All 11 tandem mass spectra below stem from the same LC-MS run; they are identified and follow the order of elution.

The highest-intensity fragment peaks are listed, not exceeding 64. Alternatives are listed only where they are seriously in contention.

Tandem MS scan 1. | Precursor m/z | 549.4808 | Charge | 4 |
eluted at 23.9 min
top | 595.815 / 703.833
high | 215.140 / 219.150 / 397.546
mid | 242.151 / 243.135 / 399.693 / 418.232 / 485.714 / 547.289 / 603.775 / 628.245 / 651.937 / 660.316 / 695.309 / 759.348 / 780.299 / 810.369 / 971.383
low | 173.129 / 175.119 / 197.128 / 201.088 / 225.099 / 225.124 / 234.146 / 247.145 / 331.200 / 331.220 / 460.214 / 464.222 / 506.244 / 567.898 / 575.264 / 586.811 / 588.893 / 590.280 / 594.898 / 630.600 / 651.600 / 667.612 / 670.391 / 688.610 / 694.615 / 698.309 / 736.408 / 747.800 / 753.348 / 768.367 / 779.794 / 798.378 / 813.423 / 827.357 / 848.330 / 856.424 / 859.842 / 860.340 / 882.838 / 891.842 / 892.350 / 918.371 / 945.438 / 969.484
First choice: LEAVSHTSDM[+15.9949]HC[+58.0055]GYGDSPSK 0.98
Formula: C89H135N25O36S2; Theoretical neutral mass: 2193.8943 Da; Protein: Adenylyl cyclase-associated protein 1 (Cap1, P40124); Observed mass: 2193.894 Da
Annotated peaks: a2 = 215.14, b2-H2O = 225.12, y2 = 234.15, b2 = 243.14, y3 = 331.20, y4 = 418.23, y6 = 590.28, y16(3+) = 594.90, y11(2+) = 628.25, y18(3+) = 651.60, y18(3+) iso1 = 651.94, y19(3+) = 694.62, y14-CH4SO(2+) = 747.80, y7 = 753.35, y14(2+) = 779.79, y14(2+) iso1 = 780.30, y8 = 810.37, y15(2+) = 848.33, y16-CH4SO(2+) = 859.84, y16-CH4SO(2+) iso1 = 860.34, y16-H2O(2+) = 882.84, y16(2+) = 891.84, y16(2+) iso1 = 892.35, y9 = 971.38

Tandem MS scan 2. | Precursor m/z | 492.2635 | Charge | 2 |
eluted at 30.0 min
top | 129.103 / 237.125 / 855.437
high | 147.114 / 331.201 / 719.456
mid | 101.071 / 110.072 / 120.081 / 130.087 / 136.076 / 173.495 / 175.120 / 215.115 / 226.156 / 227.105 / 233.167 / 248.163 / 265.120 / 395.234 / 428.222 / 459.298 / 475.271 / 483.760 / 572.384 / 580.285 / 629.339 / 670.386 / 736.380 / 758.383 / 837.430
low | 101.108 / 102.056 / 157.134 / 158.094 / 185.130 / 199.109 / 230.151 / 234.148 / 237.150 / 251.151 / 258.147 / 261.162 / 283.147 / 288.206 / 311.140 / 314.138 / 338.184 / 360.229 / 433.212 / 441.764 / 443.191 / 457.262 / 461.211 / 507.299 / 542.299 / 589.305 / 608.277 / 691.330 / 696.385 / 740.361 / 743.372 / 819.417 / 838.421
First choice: KPESFFTK 0.99
Formula: C47H70N10O13; Theoretical neutral mass: 982.5124 Da; Protein: SUMO-activating enzyme subunit 1 (Sae1, Q9R1T2); Observed mass: 982.512 Da
Annotated peaks: a1 = 101.11, E immonium = 102.06, F immonium = 120.08, y1-H2O = 129.10, y1-NH3 = 130.09, y1 = 147.11, b2 = 226.16, y2-H2O = 230.15, y2 = 248.16, int(PES) = 314.14, y3 = 395.23, y7(2+) = 428.22, int(PESF) = 461.21, precursor-NH3(2+) = 483.76, y4 = 542.30, b5 = 589.31, int(PESFF) = 608.28, y5 = 629.34, b6 = 736.38, y6-H2O = 740.36, y6 = 758.38, b7-H2O = 819.42, b7 = 837.43, y7 = 855.44

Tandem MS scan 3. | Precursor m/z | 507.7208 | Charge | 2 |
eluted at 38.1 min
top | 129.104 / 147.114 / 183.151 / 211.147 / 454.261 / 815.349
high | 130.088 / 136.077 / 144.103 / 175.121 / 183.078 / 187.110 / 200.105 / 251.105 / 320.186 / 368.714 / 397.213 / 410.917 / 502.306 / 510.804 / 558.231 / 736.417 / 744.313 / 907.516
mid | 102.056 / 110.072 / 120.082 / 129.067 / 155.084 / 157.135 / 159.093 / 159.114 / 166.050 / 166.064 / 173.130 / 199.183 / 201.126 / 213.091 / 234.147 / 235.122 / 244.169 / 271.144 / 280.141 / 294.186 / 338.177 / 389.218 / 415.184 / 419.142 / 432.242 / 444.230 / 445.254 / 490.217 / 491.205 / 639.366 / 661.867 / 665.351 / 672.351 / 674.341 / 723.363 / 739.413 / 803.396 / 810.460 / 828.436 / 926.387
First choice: AQAWC[+58.0055]YSK 0.99
Formula: C45H63N11O14S; Theoretical neutral mass: 1013.4277 Da; Protein: Ras-related protein Rab-7a (Rab7a, P51150); Observed mass: 1013.427 Da
Annotated peaks: y1-H2O = 129.10, y1-NH3 = 130.09, Y immonium = 136.08, y1 = 147.11, W immonium = 159.09, b2-NH3 = 183.08, b2 = 200.11, y2 = 234.15, b3 = 271.14, y3 = 397.21, int(AWC[+58.0055]) = 419.14, y4 = 558.23, y5 = 744.31, y6 = 815.35, y7-NH3 = 926.39

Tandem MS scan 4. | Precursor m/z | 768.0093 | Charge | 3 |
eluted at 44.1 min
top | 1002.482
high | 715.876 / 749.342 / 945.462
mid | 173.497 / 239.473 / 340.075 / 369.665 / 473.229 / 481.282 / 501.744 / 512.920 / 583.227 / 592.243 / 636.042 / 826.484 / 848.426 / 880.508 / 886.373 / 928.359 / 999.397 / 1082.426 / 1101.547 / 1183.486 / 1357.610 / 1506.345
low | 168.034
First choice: DAEHNTVC[+58.0055]ATTVGPVGEASEEK 0.90
Formula: C93H148N26O40S; Theoretical neutral mass: 2301.0067 Da; Protein: Protein SON (Son, Q9QX47); Observed mass: 2301.006 Da
Annotated peaks: y9(2+) = 473.23, y10(2+) = 501.74, b11-H2O(2+) = 592.24, y7 = 749.34, b8 = 928.36, y9 = 945.46, b9 = 999.40, y10 = 1002.48, b10-H2O = 1082.43, y11 = 1101.55, b11-H2O = 1183.49

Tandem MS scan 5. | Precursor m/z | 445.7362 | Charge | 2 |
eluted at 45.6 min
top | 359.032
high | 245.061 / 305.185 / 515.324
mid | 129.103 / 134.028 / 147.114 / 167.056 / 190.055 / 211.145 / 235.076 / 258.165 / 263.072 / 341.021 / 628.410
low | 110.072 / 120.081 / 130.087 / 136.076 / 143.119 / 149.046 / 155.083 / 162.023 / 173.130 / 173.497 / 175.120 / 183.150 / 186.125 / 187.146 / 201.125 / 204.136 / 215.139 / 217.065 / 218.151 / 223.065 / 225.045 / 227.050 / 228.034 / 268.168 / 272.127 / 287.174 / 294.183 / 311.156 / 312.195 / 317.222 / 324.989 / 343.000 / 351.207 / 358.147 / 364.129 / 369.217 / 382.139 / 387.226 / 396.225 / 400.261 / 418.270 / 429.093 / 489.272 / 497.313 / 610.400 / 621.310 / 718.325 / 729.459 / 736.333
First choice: C[+58.0055]TLPLTGK 0.99
Formula: C38H67N9O13S; Theoretical neutral mass: 889.4579 Da; Protein: Succinyl-CoA:3-ketoacid coenzyme A transferase 1, mitochondrial (Oxct1, Q9D0K2); Observed mass: 889.458 Da
Annotated peaks: y1-H2O = 129.10, y1-NH3 = 130.09, a1 = 134.03, y1 = 147.11, int(LP-CO) = 183.15, y2-H2O = 186.13, int(TL-CO) = 187.15, y4-NH3(2+) = 201.13, y2 = 204.14, int(LP) = 211.15, int(TL) = 215.14, a2 = 235.08, b2-H2O = 245.06, y5(2+) = 258.17, b2 = 263.07, y3-H2O = 287.17, int(TLP-H2O) = 294.18, y3 = 305.19, int(TLP) = 312.20, b3-H2O = 358.15, int(PLTG) = 369.22, y4-H2O = 400.26, y4 = 418.27, y5-H2O = 497.31, y5 = 515.32, y6-H2O = 610.40, y6 = 628.41, y7 = 729.46

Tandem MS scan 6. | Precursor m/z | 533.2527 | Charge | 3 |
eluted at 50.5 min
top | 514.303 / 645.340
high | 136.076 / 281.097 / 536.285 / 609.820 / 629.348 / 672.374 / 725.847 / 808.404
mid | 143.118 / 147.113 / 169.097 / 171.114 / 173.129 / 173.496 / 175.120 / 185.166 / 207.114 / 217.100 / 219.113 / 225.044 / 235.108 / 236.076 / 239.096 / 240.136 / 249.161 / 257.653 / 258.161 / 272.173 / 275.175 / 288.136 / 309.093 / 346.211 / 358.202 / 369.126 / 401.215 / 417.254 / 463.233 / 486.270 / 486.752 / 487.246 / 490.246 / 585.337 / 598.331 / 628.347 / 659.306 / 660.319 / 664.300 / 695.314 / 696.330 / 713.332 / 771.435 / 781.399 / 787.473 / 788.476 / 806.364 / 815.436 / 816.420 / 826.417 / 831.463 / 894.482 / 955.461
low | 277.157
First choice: FC[+58.0055]AFVQEAESRPR 0.99
Formula: C69H104N20O22S; Theoretical neutral mass: 1596.7355 Da; Protein: Rho guanine nucleotide exchange factor 1 (Arhgef1, Q61210); Observed mass: 1596.736 Da
Annotated peaks: y1 = 175.12, y4(2+) = 258.16, y2 = 272.17, a2 = 281.10, b2 = 309.09, y6(2+) = 358.20, y8(2+) = 486.75, y9(2+) = 536.29, y10(2+) = 609.82, y11(2+) = 645.34, y12(2+) = 725.85, y7-H2O = 826.42, y8-NH3 = 955.46

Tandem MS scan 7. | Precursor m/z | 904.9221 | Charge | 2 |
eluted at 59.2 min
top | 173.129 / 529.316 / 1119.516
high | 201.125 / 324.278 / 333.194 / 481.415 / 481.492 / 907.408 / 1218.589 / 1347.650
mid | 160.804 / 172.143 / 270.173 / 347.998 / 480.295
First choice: TVSSSEVNVC[+58.0055]SEPVWK 0.90
Formula: C77H121N19O29S; Theoretical neutral mass: 1807.8298 Da; Observed mass: 1807.830 Da
Annotated peaks: a2 = 173.13, b2 = 201.13, y2 = 333.19, y4 = 529.32, y9 = 1119.52, y10 = 1218.59

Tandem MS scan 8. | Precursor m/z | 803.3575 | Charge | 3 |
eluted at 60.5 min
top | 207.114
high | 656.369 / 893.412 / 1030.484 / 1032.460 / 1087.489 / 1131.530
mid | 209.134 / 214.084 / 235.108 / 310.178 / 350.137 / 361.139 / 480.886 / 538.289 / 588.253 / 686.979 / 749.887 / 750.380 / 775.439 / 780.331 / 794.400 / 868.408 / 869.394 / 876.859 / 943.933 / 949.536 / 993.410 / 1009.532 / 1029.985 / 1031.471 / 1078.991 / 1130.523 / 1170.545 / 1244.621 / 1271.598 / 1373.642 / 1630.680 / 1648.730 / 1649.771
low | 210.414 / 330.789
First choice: AYDATTHFETTC[+58.0055]DDIKDIYK 0.99
Formula: C105H154N24O39S; Theoretical neutral mass: 2407.0526 Da; Protein: Rab GDP dissociation inhibitor beta (Gdi2, Q61598); Observed mass: 2407.051 Da
Annotated peaks: a2 = 207.11, b2 = 235.11, y2 = 310.18, b3 = 350.14, y4 = 538.29, y14(2+) = 893.41, y15(2+) = 943.93, b17(2+) = 993.41, y8 = 1009.53, y17(2+) = 1029.99, y17(2+) iso1 = 1030.48, y18-NH3(2+) = 1078.99, y18(2+) = 1087.49, y9 = 1170.55, y10 = 1271.60, y13 = 1648.73

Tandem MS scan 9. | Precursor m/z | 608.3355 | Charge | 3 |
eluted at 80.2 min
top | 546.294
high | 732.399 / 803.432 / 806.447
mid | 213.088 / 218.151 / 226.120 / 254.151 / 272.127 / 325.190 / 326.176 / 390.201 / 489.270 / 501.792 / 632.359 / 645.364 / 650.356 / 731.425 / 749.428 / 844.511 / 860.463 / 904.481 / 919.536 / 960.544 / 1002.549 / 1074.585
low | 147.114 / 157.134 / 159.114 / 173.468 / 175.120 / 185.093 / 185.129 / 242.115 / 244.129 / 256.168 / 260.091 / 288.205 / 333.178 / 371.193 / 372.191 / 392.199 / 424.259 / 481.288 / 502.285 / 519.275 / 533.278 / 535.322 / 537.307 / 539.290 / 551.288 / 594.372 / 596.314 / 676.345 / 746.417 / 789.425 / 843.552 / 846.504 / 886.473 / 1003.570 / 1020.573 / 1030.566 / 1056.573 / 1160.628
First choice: DPLPQVVGLTASVGVGDAK 0.99
Formula: C80H135N21O27; Theoretical neutral mass: 1821.9836 Da; Protein: Antiviral innate immune response receptor RIG-I (Rigi, Q6Q899); Observed mass: 1821.985 Da
Annotated peaks: y1 = 147.11, a2 = 185.09, b2 = 213.09, y2 = 218.15, int(PQ) = 226.12, int(SVG) = 244.13, int(VVG) = 256.17, int(VGD) = 272.13, int(PQV) = 325.19, b3 = 326.18, y3 = 333.18, y4-H2O = 372.19, y4 = 390.20, int(PQVV) = 424.26, y5 = 489.27, b5-H2O = 533.28, y6 = 546.29, b5 = 551.29, y7 = 645.36, b6 = 650.36, y8 = 732.40, b7 = 749.43, b8-NH3 = 789.43, y9 = 803.43, b8 = 806.45, y10-H2O = 886.47, y10 = 904.48, b9 = 919.54, b10 = 1020.57, y12-H2O = 1056.57, y12 = 1074.59, b12-H2O = 1160.63

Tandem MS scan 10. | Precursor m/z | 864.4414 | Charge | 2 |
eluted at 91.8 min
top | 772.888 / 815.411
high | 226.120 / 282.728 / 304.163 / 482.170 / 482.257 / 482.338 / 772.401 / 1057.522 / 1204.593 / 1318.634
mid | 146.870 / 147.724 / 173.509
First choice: LAPQNFELPWLDER 0.90
Formula: C80H118N20O23; Theoretical neutral mass: 1726.8679 Da; Protein: Male-specific lethal 1 homolog (Msl1, Q6PDM1); Observed mass: 1726.868 Da
Annotated peaks: int(PQ) = 226.12, y2 = 304.16, y6 = 815.41, y8 = 1057.52, y9 = 1204.59, y10 = 1318.63

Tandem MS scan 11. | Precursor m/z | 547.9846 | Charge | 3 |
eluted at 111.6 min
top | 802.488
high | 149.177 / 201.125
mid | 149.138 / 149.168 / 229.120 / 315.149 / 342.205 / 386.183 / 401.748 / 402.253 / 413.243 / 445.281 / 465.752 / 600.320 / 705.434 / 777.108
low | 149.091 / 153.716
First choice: DLIAWQIPFLGAGIK 0.90
Formula: C80H124N18O19; Theoretical neutral mass: 1640.9290 Da; Protein: Dedicator of cytokinesis protein 2 (Dock2, Q8C3J5); Observed mass: 1640.932 Da
Annotated peaks: a2 = 201.13, b2 = 229.12, int(WQ) = 315.15, b3 = 342.21, int(AWQ) = 386.18, y8(2+) = 401.75, b4 = 413.24, y5 = 445.28, y7 = 705.43, y8 = 802.49

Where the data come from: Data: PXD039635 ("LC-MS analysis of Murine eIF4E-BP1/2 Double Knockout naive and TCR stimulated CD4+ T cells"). Sample organism: Mus musculus. Experimental condition: material: CD4+ T cells. Digestion of the proteins employed trypsin. MS/MS acquired on Orbitrap Fusion.